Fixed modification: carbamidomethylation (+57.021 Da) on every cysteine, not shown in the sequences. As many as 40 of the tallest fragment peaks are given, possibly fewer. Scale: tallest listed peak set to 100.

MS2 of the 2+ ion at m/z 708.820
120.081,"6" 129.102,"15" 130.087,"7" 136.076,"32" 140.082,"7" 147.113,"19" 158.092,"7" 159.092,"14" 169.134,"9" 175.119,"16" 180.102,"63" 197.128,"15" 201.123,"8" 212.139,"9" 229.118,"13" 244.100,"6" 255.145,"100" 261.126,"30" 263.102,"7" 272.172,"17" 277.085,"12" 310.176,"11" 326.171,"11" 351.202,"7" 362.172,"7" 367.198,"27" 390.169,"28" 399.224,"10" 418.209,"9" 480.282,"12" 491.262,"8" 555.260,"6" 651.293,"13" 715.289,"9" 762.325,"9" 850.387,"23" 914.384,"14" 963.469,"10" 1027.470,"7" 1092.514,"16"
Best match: LM[Oxidation]ELAQCGM[Oxidation]GFK, very strong, 99%
Modifications: oxidation on M2 and oxidation on M9
Theoretical neutral mass: 1415.6247 Da
Share of listed intensity explained: 39%
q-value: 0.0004
Measured neutral mass: 1415.625 Da
Matched peaks: 120.081 is imm. F; 129.102 is y1-H2O; 130.087 is y1-NH3; 147.113 is y1; 197.128 is b2-CH4SO; 261.126 is b2; 326.171 is b3-CH4SO; 351.202 is y3; 362.172 is a3; 390.169 is b3; 491.262 is y5-CH4SO; 555.260 is y5; 651.293 is y6-CH4SO; 715.289 is y6; 850.387 is y8-CH4SO; 914.384 is y8; 963.469 is y9-CH4SO; 1027.470 is y9; 1092.514 is y10-CH4SO

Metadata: The study's record names Spodoptera frugiperda and Trichoplusia ni. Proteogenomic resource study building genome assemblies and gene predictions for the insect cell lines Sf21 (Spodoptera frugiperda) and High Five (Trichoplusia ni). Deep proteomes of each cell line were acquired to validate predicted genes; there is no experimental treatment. Recorded for this sample: strain: Sf21; material: cells; extract: tryptic peptides, high pH reversed-phase prefractionated; method: MaxQuant Andromeda peak list, HCD FTMS. The digesting enzyme was trypsin. Multiply charged fragments may be listed at their singly charged m/z, since the data were charge-deconvoluted.